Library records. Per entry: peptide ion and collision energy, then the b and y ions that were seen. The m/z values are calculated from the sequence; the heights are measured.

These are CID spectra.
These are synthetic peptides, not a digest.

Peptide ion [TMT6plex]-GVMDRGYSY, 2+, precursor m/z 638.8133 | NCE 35
182.081 <2%> <y1>
269.113 <19%> <y2>
287.192 <13%> <b1>
380.667 <8%> <y6 2+>
386.260 <26%> <b2>
394.718 <50%> <b5 2+>
423.229 <12%> <b6 2+>
432.177 <3%> <y3>
489.198 <4%> <y4>
504.760 <20%> <b7 2+>
517.301 <27%> <b3>
548.276 <100%> <b8 2+>
632.328 <89%> <b4>
645.299 <81%> <y5>
760.326 <10%> <y6>
788.429 <4%> <b5>
845.450 <2%> <b6>
891.367 <23%> <y7>
990.435 <11%> <y8>
1008.513 <4%> <b7>
1095.545 <2%> <b8>

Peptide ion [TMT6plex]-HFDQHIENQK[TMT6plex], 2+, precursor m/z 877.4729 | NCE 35
367.229 <14%> <b1>
376.276 <11%> <y1>
504.334 <7%> <y2>
514.298 <7%> <b2>
618.377 <23%> <y3>
620.828 <1%> <y8 2+>
629.324 <100%> <b3>
694.362 <3%> <y9 2+>
747.420 <24%> <y4>
757.383 <13%> <b4>
860.504 <18%> <y5>
894.442 <14%> <b5>
997.563 <20%> <y6>
1007.526 <12%> <b6>
1125.621 <50%> <y7>
1136.569 <15%> <b7>
1240.648 <10%> <y8>
1250.612 <4%> <b8>
1378.670 <6%> <b9>
1387.717 <12%> <y9>

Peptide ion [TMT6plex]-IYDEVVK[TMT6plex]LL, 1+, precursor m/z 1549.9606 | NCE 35
506.318 <4%> <b2>
602.444 <27%> <y3>
621.345 <51%> <b3>
701.512 <20%> <y4>
750.387 <39%> <b4>
800.581 <14%> <y5>
849.456 <46%> <b5>
929.623 <39%> <y6>
948.524 <48%> <b6>
1044.650 <6%> <y7>
1207.714 <12%> <y8>
1305.782 <100%> <b7>
1418.866 <45%> <b8>

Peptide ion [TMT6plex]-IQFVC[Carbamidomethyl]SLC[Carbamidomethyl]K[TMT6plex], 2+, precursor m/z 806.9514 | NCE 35
343.254 <45%> <b1>
376.276 <25%> <y1>
448.730 <1%> <y5 2+>
471.313 <58%> <b2>
536.306 <48%> <y2>
618.381 <60%> <b3>
635.828 <2%> <y8 2+>
649.390 <24%> <y3>
717.450 <66%> <b4>
736.422 <41%> <y4>
877.480 <26%> <b5>
896.453 <100%> <y5>
964.512 <21%> <b6>
995.522 <61%> <y6>
1077.596 <21%> <b7>
1142.590 <67%> <y7>
1237.627 <18%> <b8>
1270.649 <84%> <y8>

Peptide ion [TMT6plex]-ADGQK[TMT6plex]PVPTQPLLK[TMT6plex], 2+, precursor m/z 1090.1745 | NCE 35
376.276 <13%> <y1>
416.234 <13%> <b2>
473.256 <1%> <b3>
489.360 <7%> <y2>
577.850 <2%> <b7 2+>
601.314 <3%> <b4>
602.444 <1%> <y3>
699.497 <44%> <y4>
740.930 <10%> <b10 2+>
789.456 <6%> <b11 2+>
827.555 <6%> <y5>
845.998 <12%> <b12 2+>
854.050 <3%> <y11 2+>
882.561 <100%> <y12 2+>
902.540 <11%> <b13 2+>
928.603 <2%> <y6>
940.074 <15%> <y13 2+>
958.572 <42%> <b5>
1025.656 <61%> <y7>
1055.625 <4%> <b6>
1124.724 <3%> <y8>
1154.693 <47%> <b7>
1221.777 <45%> <y9>
1352.794 <5%> <b9>
1480.852 <32%> <b10>
1579.035 <6%> <y10>
1690.989 <7%> <b12>
1764.115 <22%> <y12>
1804.073 <13%> <b13>
1879.142 <1%> <y13>